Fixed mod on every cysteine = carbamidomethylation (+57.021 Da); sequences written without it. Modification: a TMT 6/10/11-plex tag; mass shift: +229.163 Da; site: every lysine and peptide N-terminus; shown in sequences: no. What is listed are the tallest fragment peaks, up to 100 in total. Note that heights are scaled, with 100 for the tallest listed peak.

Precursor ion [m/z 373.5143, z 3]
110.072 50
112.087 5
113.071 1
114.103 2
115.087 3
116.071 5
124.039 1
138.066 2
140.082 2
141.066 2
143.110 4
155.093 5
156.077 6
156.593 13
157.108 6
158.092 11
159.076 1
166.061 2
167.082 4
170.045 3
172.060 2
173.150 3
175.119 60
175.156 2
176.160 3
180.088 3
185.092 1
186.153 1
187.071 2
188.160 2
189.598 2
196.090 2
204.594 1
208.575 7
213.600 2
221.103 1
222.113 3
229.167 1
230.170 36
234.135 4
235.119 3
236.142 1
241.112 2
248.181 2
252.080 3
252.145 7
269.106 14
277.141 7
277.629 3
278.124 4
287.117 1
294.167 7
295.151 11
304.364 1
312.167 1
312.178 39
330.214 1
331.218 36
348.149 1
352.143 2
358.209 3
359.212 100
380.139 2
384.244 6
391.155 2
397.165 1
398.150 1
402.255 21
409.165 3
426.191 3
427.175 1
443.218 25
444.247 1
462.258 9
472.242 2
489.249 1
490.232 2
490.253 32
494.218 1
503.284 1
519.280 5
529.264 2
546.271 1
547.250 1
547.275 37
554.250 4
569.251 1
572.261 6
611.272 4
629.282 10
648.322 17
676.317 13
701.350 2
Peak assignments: 175.12: y1 | 312.18: y2 | 156.59: y2++ | 443.22: y3 | 222.11: y3++ | 572.26: y4 | 629.28: y5 | 359.21: b1 | 490.25: b2 | 547.28: b3 | 676.32: b4 | 157.11: y1-H2O | 158.09: y1-NH3 | 294.17: y2-H2O | 295.15: y2-NH3 | 426.19: y3-NH3 | 213.60: y3-NH3++ | 554.25: y4-H2O | 277.63: y4-H2O++ | 278.12: y4-NH3++ | 611.27: y5-H2O | 472.24: b2-H2O | 529.26: b3-H2O | 331.22: a1 | 462.26: a2 | 519.28: a3 | 648.32: a4 | 159.08: int GE-CO | 187.07: int GE | 241.11: int MH-CO | 269.11: int MH | 380.14: int EMH-H2O | 398.15: int EMH | 110.07: immonium H | 112.09: immonium R-NH3 | 230.17: whole tag
Sequences that fit:
- EMGEMHR (99%)
PTMs: only the fixed ones
Calculated mass: 1117.5211 Da
Precursor error: -0.1 ppm
Explained intensity: 79%
Bond coverage: 6 of 6
Order not shown by the fragments: none

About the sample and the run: Sample: Homo sapiens. Enzymatic digestion was performed using trypsin. Mass spectrometer: Q Exactive HF. Fragmentation method: HCD.